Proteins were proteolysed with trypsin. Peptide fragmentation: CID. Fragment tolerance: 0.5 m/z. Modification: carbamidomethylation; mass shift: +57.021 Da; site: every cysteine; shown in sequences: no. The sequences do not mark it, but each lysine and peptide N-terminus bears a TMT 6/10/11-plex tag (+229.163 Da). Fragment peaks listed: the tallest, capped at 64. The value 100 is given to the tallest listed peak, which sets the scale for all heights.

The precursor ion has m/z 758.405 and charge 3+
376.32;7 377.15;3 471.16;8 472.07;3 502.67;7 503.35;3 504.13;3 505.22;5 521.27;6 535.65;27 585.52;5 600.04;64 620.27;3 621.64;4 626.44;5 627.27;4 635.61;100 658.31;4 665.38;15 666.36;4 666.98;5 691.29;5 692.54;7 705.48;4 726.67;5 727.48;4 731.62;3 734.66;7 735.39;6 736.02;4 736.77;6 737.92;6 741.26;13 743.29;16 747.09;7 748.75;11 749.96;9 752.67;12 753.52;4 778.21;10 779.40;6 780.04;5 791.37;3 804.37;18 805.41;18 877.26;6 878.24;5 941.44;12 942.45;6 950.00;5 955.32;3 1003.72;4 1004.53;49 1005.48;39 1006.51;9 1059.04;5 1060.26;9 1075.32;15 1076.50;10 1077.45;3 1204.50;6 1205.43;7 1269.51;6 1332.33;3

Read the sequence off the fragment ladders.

Neutral mass 2272.193 Da (precursor m/z 758.405, 3+).

y ladder from the C-terminus, baseline water + proton = 19.018:
y1 376.32: +357.30 = K(+229.16)
y2 505.22: +128.90 = E
y3 665.38: +160.16 = C(+57.02)
y4 778.21: +112.83 = L/I
y6 1004.53: +226.32 = a gap (could be E + P, or L/I + L/I, in either order)
y7 1075.32: +70.79 = A
y8 1204.50: +129.18 = E
Step from the last y ion to MH+: 1068.70 = an open gap

b ladder, starting at 1.007 for a proton, read from the N-terminus:
b2 521.27: +520.26 = a gap (could be C(+57.02) + M, or Q + Y, after taking off the terminal +229.16, in either order)
b3 620.27: +99.00 = V
b4 691.29: +71.02 = A
b5 804.37: +113.08 = L/I
b6 941.44: +137.07 = H
b? 1269.51: +328.07 = an open gap

Given the precursor mass, the b ion at 941.44 and the y ion at 1204.50 break bonds that are 128.27 apart: Q

These steps get as far as [gap 520.26]VALHQEA[gap 226.32]LCEK, leaving the gaps open. Mass does not tell L from I, so L stands for either.

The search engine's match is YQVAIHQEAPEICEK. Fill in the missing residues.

Gap 520.26 -> (+229.16)-YQ (520.285)
Gap 226.32 -> PE (226.095)
Its calculated mass is 2272.193 Da, and the precursor gives 2272.193.

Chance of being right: 99%
Fragment assignments:
- 376.32: y1
- 471.16: b6 2+
- 504.13: b2-NH3
- 505.22: y2
- 521.27: b2
- 535.65: b7 2+
- 600.04: b8 2+
- 620.27: b3
- 635.61: b9 2+
- 665.38: y3
- 666.36: y3 isotope
- 666.98: y9 2+
- 691.29: b4
- 735.39: y10 2+
- 748.75: b11 2+
- 752.67: p-H2O 3+
- 778.21: y4
- 779.40: y4 isotope
- 804.37: b5
- 805.41: b12 2+
- 941.44: b6
- 942.45: b6 isotope
- 1004.53: y6
- 1005.48: y6 isotope
- 1075.32: y7
- 1076.50: y7 isotope
- 1204.50: y8
- 1269.51: b9